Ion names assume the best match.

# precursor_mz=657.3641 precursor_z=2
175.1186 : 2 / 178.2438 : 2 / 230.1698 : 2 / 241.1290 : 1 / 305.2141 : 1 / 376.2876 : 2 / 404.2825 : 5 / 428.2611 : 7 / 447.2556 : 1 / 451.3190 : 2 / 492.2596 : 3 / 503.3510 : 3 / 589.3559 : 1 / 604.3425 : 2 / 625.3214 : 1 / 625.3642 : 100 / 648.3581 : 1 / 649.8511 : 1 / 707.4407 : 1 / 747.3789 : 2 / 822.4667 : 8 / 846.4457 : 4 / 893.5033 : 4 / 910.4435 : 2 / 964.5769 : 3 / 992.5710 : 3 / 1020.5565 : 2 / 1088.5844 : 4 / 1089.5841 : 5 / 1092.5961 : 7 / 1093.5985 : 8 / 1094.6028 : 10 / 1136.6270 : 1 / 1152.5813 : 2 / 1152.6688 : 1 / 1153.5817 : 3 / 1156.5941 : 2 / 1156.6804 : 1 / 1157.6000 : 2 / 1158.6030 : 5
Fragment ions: 175.1186 y(1), 492.2596 y(4), 910.4435 y(8), 404.2825 b(1), 503.3510 b(2), 707.4407 b(4), 822.4667 b(5), 893.5033 b(6), 992.5710 b(7), 428.2611 y(4)-CH4SO, 747.3789 y(7)-CH4SO, 846.4457 y(8)-CH4SO, 376.2876 a(1), 964.5769 a(7), 625.3642 p-CH4SO^2, 648.3581 p-H2O^2, 305.2141 cleaved tag
Matches:
- [+304.2071]-VVGFDAVM[+15.9949]R (near certain, 99%)
Formula: C52[13C]7H97N13[15N]2O16S; Monoisotopic mass: 1312.7134 Da; Backbone bonds with an ion: 7 of 8; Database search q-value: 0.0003; Source protein: Protein transport protein Sec24C (SEC24C, P53992); Position in protein: 746-754

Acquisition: Taxonomy: Homo sapiens. Cell pellets lysed in NP-40 buffer with protease and phosphatase inhibitors; 50 µg protein trypsin-digested, TMTpro labelled, fractionated, and analysed on an Orbitrap Fusion Lumos with MS2 acquisition. The proteins were cleaved with trypsin. Recorded with HCD fragmentation (instrument: Orbitrap Fusion Lumos).